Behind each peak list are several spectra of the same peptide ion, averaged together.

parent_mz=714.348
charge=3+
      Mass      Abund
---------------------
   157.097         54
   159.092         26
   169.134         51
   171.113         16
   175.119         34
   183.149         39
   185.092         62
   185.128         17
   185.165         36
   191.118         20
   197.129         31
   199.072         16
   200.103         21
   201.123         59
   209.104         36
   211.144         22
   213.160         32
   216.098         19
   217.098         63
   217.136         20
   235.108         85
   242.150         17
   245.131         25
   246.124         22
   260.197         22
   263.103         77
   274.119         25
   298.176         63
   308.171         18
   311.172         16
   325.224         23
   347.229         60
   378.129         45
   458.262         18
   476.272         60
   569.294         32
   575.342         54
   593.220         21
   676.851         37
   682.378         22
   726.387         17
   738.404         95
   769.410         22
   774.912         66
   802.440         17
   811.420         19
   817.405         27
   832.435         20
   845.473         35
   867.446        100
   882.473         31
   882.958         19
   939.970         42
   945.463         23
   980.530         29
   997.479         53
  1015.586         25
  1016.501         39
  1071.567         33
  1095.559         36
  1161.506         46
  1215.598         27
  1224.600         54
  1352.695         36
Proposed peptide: FDDTNPVKEDIEYVESIK
Posterior probability: 99%
Chemical formula: C95H145N21O35
Share of listed intensity explained: 56%
Cleavages seen: 15 of 17
Taxon: Escherichia coli
Order not fixed by the main ion series: T4-N5, I17-K18
Annotated peaks:
| m/z | ion |
|---|---|
| 260.197 | y2 |
| 347.229 | y3 |
| 476.272 | y4 |
| 575.342 | y5 |
| 738.404 | y6 |
| 867.446 | y7 |
| 980.530 | y8 |
| 1095.559 | y9 |
| 1224.600 | y10 |
| 1352.695 | y11 |
| 676.851 | y11^2 |
| 726.387 | y12^2 |
| 774.912 | y13^2 |
| 939.970 | y16^2 |
| 997.479 | y17^2 |
| 263.103 | b2 |
| 378.129 | b3 |
| 593.220 | b5 |
| 1161.506 | b10 |
| 458.262 | y4-H2O |
| 235.108 | a2 |
| 169.134 | internal PV-CO |
| 197.129 | internal PV |
| 201.123 | internal SI |
| 216.098 | internal TN |
| 311.172 | internal NPV |
| 325.224 | internal PVK |
| 569.294 | internal PVKED |
| 682.378 | internal PVKEDI |

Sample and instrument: Sample species: Escherichia coli. Ion dissociation was performed by HCD.